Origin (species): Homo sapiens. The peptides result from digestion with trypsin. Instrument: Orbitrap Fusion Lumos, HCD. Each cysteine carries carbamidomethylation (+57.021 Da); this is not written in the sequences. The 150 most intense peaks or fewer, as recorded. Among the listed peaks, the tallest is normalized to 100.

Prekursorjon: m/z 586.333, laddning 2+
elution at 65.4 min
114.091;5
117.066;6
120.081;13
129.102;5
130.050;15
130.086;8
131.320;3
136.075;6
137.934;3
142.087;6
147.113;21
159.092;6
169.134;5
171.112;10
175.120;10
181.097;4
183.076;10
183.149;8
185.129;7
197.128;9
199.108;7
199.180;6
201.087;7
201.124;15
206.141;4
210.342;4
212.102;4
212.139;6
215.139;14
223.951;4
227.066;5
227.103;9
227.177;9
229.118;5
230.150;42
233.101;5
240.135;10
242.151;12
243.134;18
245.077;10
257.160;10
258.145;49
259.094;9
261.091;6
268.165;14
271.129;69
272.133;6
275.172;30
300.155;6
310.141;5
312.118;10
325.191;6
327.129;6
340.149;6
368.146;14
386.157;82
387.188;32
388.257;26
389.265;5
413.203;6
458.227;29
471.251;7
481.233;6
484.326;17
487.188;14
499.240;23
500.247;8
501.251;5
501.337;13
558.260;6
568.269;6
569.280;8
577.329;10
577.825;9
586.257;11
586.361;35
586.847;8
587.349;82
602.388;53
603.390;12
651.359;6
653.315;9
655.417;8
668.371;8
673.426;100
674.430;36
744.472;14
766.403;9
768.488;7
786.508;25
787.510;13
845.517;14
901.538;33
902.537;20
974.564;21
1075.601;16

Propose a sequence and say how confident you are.
(+27.99)-LEDLATLIQK 85%

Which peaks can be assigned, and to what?
ion	m/z
a1	114.091
y1-H2O	129.102
y1-NH3	130.086
b1	142.087
y1	147.113
internal-LA	185.129
internal-TL-H2O	197.128
internal-LI-CO	199.180
internal-DL-CO	201.124
internal-TL	215.139
internal-ED-H2O	227.066
internal-LI	227.177
internal-DL	229.118
internal-IQ	242.151
a2	243.134
internal-ED	245.077
y2-H2O	257.160
y2-NH3	258.145
b2	271.129
b2 13C	272.133
y2	275.172
internal-DLA	300.155
b3-H2O	368.146
b3	386.157
y3	388.257
b4-H2O	481.233
b4	499.240
b4 13C	500.247
b4 13C2	501.251
y4	501.337
parent-H2O²⁺	577.329
parent-H2O²⁺ 13C	577.825
y5	602.388
y5 13C	603.390
b6-H2O	653.315
y6-H2O	655.417
y6	673.426
y6 13C	674.430
b7-H2O	766.403
y7	786.508
y7 13C	787.510
y8	901.538
y8 13C	902.537

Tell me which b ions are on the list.
b1, b2, b3 and b4.

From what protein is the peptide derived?
Unconventional myosin-Ib (MYO1B, O43795), residues 704 to 713.

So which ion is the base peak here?
mz=673.426; ion=y6; description=the last 6 residues (ATLIQK), charge 1+